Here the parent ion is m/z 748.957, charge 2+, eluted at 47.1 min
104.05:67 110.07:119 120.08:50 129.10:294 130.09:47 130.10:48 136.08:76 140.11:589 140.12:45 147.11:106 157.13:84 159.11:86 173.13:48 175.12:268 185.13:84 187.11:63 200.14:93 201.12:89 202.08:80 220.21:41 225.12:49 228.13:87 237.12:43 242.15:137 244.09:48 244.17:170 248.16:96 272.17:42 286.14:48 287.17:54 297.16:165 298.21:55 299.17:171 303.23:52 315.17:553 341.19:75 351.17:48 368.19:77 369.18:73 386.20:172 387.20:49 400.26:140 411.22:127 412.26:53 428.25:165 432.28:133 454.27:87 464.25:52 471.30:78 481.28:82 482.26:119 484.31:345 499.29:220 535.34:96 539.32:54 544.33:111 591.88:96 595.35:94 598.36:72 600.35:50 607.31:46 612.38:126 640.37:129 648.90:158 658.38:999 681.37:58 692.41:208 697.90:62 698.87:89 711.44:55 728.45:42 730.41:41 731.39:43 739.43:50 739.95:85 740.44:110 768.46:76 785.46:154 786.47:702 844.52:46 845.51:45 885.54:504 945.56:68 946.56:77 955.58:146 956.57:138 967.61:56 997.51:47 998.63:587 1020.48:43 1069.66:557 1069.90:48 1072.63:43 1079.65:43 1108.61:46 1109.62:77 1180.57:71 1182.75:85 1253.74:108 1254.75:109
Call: LSNLALVKPEK(prop)TK (confidence 90%)
Mods: propionylation on K11 | Theoretical neutral mass: 1495.8974 Da | Intensity explained: 62% | Bond coverage: 11 of 12 | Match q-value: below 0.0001 | Taxon: Homo sapiens | Stretches of unproven order: P9-E10
Explained peaks: 658.38 -> y5, 786.47 -> y6, 998.63 -> y8, 1069.66 -> y9, 315.17 -> b3, 885.54 -> y7, 129.10 -> y1-H2O, 499.29 -> b5, 692.41 -> y12++, 386.20 -> int. SNLA, 299.17 -> int. NLA, 428.25 -> b4, 297.16 -> b3-H2O, 648.90 -> y11++, 400.26 -> a4, 432.28 -> y3, 640.37 -> y5-H2O, 411.22 -> b4-NH3, 612.38 -> b6, 482.26 -> b5-NH3, 740.44 -> p-NH3++, 147.11 -> y1, 535.34 -> y9++, 248.16 -> y2, 591.88 -> y10++, 200.14 -> int. NL-CO, 201.12 -> b2, 454.27 -> int. VKPE, 228.13 -> int. NL, 1182.75 -> y10, 739.95 -> p-H2O++, 157.13 -> int. LA-CO, 185.13 -> int. LA, 481.28 -> b5-H2O, 202.08 -> int. SN, 471.30 -> a5, 768.46 -> y6-H2O, 298.21 -> int. LAL, 711.44 -> b7, 539.32 -> int. KPEK(prop), 287.17 -> a3, 412.26 -> int. NLAL, 173.13 -> a2, 130.09 -> y1-NH3

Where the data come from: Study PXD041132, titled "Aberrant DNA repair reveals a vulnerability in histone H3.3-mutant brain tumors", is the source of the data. The sample comes from Homo sapiens. The study asks how pediatric glioma histone H3.3 mutations (K27M, G34R, G34V) affect histone modifications alongside aberrant DNA repair. U2OS cells expressing SNAP-tagged wild-type or mutant H3.3 were extracted, and histone bands were profiled for post-translational modifications by label-free LC-MS/MS, with solvent blanks included. Conditions of this sample: strain: U2OS; material: cells (histone gel bands from total extract). For digestion, trypsin was used. Instrument used: Q Exactive HF. Fragmentation used: HCD.